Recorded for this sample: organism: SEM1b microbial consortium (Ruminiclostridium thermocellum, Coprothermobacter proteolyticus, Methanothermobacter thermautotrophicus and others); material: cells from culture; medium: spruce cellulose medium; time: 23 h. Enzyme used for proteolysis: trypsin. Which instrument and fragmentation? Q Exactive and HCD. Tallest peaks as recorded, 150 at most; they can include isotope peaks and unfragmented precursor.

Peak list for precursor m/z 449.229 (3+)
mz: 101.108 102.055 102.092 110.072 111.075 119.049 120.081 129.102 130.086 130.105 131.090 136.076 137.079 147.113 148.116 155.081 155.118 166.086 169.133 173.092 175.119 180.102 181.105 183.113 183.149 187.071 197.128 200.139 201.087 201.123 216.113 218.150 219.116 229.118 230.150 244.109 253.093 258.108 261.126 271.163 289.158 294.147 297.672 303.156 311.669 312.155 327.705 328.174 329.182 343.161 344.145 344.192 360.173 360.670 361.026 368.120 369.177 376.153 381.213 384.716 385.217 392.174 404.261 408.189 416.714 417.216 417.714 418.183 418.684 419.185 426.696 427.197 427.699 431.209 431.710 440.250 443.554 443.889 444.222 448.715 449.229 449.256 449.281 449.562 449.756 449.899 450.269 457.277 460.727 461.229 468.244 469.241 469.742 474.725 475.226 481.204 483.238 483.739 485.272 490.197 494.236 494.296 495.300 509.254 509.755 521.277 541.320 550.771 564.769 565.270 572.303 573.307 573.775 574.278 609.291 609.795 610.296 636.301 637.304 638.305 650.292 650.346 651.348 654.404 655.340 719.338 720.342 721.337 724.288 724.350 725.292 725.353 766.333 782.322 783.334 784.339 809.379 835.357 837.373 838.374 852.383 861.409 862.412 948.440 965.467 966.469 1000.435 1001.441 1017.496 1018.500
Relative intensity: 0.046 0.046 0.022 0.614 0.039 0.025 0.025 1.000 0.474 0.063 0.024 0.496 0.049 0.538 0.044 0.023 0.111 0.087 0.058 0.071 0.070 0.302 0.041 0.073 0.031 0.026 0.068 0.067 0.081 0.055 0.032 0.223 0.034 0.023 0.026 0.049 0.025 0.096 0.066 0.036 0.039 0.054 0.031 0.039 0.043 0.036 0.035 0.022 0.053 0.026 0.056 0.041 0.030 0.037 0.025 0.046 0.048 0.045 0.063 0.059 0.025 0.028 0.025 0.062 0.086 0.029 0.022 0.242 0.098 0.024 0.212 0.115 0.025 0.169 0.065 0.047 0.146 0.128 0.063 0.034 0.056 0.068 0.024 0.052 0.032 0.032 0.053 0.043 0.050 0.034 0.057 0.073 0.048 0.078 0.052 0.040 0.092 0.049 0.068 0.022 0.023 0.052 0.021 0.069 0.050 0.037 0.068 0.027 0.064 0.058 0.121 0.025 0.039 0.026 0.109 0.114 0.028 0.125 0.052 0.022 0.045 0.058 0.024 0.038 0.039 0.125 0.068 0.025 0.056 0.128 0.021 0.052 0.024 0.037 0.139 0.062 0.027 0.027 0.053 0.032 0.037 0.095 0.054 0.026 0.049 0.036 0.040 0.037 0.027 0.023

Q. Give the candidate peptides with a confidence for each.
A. KAEGVHDDLYAK
Reliability: high, 99%

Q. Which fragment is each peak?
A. a1 (101.108) | immonium E (102.055) | immonium H (110.072) | immonium H iso1 (111.075) | y1-H2O (129.102) | y1-NH3 (130.086) | y1-H2O iso1 (130.105) | y1-NH3 iso1 (131.090) | immonium Y (136.076) | immonium Y iso1 (137.079) | y1 (147.113) | y1 iso1 (148.116) | int(AE-CO) (173.092) | b2-NH3 (183.113) | int(EG) (187.071) | b2 (200.139) | int(AE) (201.087) | y2-NH3 (201.123) | y2 (218.150) | int(DL) (229.118) | int(HD) (253.093) | int(AEG) (258.108) | b6-NH3²⁺ (303.156) | b6²⁺ (311.669) | b3-NH3 (312.155) | b3 (329.182) | int(DDL) (344.145) | b7-H2O²⁺ (360.173) | b7-NH3²⁺ (360.670) | int(HDD) (368.120) | y3 (381.213) | b8-NH3²⁺ (418.183) | b8-NH3²⁺ iso1 (418.684) | b8-NH3²⁺ iso2 (419.185) | b8²⁺ (426.696) | b8²⁺ iso1 (427.197) | b8²⁺ iso2 (427.699) | y7²⁺ (431.209) | y7²⁺ iso1 (431.710) | precursor-NH3³⁺ (443.554) | precursor-NH3³⁺ iso1 (443.889) | precursor-NH3³⁺ iso2 (444.222) | precursor³⁺ (449.229) | precursor³⁺ iso1 (449.562) | precursor³⁺ iso2 (449.899) | a5 (457.277) | b5-NH3 (468.244) | b9-NH3²⁺ (474.725) | b9-NH3²⁺ iso1 (475.226) | int(HDDL) (481.204) | b9²⁺ (483.238) | b9²⁺ iso1 (483.739) | b5 (485.272) | y4 (494.296) | y4 iso1 (495.300) | y9²⁺ (509.254) | y9²⁺ iso1 (509.755) | b10²⁺ (564.769) | b10²⁺ iso1 (565.270) | y10²⁺ (573.775) | y10²⁺ iso1 (574.278) | y11²⁺ (609.291) | y11²⁺ iso1 (609.795) | y11²⁺ iso2 (610.296) | y6 (724.350) | y6 iso1 (725.353) | b8-NH3 (835.357) | b8 (852.383) | y7 (861.409) | y7 iso1 (862.412) | b9-NH3 (948.440) | b9 (965.467) | b9 iso1 (966.469) | y9 (1017.496) | y9 iso1 (1018.500)

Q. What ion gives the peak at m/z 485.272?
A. Ion b5 is the peak at m/z 485.272: the first 5 residues (KAEGV), charge 1+.

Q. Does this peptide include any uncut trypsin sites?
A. No cut occurred after K1, so the count is 1.

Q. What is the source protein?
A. Neutral ceramidase (COPRO5265_1503, B5Y681, Coprothermobacter proteolyticus), residues 27 to 38.

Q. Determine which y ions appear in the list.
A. y1, y2, y3, y4, y6, y7, y9, y10 and y11.